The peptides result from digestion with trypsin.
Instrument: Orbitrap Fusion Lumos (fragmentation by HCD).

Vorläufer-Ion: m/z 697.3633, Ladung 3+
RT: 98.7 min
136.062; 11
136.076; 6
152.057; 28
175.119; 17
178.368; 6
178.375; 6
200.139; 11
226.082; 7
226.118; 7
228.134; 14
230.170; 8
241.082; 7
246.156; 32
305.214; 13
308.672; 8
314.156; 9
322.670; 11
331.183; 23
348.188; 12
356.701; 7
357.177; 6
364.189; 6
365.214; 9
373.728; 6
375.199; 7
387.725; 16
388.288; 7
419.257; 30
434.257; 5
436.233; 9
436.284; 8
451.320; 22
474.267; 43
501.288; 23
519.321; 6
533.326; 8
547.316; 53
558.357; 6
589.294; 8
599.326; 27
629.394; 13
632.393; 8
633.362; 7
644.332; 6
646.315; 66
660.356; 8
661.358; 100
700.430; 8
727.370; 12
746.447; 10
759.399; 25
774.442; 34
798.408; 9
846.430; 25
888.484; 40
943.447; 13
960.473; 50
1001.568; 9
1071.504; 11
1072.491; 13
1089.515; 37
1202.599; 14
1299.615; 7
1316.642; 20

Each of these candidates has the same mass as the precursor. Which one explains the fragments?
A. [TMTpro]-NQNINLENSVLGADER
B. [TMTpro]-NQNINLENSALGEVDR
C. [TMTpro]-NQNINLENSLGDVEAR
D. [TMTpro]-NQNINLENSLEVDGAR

Candidate C, [TMTpro]-NQNINLENSLGDVEAR. Count of matched b and y ions: 13 for A, 13 for B, 18 for C and 15 for D.

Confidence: almost certain
Fragment assignments: 661.358 b3+ | 646.315 y6+ | 547.316 b2+ | 960.473 y9+ | 474.267 y4+ | 888.484 b5+ | 1089.515 y10+ | 774.442 b4+ | 246.156 y2+ | 419.257 b1+ | 846.430 y8+ | 759.399 y7+ | 1316.642 y12+ | 175.119 y1+ | 1202.599 y11+ | 228.134 internal NI | 943.447 y9-NH3+ | 1072.491 y10-NH3+ | 305.214 tag ion | 1071.504 y10-H2O+ | 200.139 internal NI-CO | 746.447 a4+ | 1001.568 b6+ | 589.294 y5+ | 375.199 y3+ | 1299.615 y12-NH3+ | 633.362 a3+ | 644.332 b3-NH3+ | 519.321 a2+ | 357.177 internal NLE